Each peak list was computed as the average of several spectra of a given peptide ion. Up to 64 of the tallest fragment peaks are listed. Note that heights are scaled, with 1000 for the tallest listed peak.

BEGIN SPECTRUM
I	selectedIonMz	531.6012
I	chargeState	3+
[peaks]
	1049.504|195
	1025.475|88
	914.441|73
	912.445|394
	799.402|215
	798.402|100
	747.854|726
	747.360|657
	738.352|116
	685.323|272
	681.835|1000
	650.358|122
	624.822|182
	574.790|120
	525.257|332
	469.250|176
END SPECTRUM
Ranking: {"VMDVVHNITDFFR": "99%"}
Mods: none
Elemental formula: C72H109N19O20S
Calculated monoisotopic mass: 1591.7817 Da
Explained intensity: 86%
Cleavages seen: 8 of 12
Explained peaks: y3 = 469.25, y8(2+) = 525.26, y9(2+) = 574.79, y11(2+) = 681.84, y5 = 685.32, y12-H2O(2+) = 738.35, y12(2+) = 747.36, y12(2+) M+1 = 747.85, y6 = 798.40, y7 = 912.45, y8 = 1049.50

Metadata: Sample source (organism): Zea mays. Fragmentation: CID.